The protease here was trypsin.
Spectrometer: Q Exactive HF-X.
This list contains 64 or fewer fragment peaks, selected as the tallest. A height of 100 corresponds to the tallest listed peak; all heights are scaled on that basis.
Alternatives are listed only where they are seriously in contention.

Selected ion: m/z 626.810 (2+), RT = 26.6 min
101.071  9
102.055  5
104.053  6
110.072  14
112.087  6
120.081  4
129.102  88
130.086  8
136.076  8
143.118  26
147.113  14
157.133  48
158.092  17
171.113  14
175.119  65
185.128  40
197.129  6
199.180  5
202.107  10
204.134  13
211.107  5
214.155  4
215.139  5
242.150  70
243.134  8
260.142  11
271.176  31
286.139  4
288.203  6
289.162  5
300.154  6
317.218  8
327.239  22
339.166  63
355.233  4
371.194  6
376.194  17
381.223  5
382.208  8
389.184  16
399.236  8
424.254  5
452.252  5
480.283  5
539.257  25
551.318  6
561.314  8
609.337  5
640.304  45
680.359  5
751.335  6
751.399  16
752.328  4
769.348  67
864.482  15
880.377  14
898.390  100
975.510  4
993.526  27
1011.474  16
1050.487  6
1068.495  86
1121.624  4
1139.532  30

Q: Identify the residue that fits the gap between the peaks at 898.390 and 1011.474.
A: The difference is 113.084, which corresponds to leucine or isoleucine (L/I), residue mass 113.084.

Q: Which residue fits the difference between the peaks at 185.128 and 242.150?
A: Gap of 57.022 observed, consistent with residue mass 57.021 for glycine (G).

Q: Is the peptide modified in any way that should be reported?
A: No, there is none to report.

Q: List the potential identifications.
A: LAGLEETYSNR
Match confidence: 99%
Other contenders: none close

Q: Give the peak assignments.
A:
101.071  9 none
102.055  5 imm E
104.053  6 none
110.072  14 none
112.087  6 imm R-NH3
120.081  4 none
129.102  88 none
130.086  8 none
136.076  8 imm Y
143.118  26 internal GL-CO
147.113  14 none
157.133  48 a2
158.092  17 y1-NH3
171.113  14 internal GL
175.119  65 y1
185.128  40 b2
197.129  6 none
199.180  5 none
202.107  10 none
204.134  13 none
211.107  5 none
214.155  4 a3
215.139  5 internal LE-CO
242.150  70 b3
243.134  8 internal LE
260.142  11 none
271.176  31 none
286.139  4 none
288.203  6 none
289.162  5 y2
300.154  6 internal GLE
317.218  8 none
327.239  22 a4
339.166  63 none
355.233  4 b4
371.194  6 internal AGLE
376.194  17 y3
381.223  5 none
382.208  8 none
389.184  16 none
399.236  8 none
424.254  5 none
452.252  5 none
480.283  5 none
539.257  25 y4
551.318  6 none
561.314  8 none
609.337  5 none
640.304  45 y5
680.359  5 none
751.335  6 y6-H2O
751.399  16 none
752.328  4 y6-NH3
769.348  67 y6
864.482  15 none
880.377  14 y7-H2O
898.390  100 y7
975.510  4 none
993.526  27 none
1011.474  16 y8
1050.487  6 y9-H2O
1068.495  86 y9
1121.624  4 none
1139.532  30 y10
Further peaks fit a co-eluting peptide: MKEIAEAYLGK (2+), giving y1 (147.113), y2 (204.134), b2 (260.142), y3 (317.218), b3 (389.184), y4 (480.283), y5 (551.318), y6 (680.359), y7 (751.399), y8 (864.482), y9 (993.526), y10 (1121.624)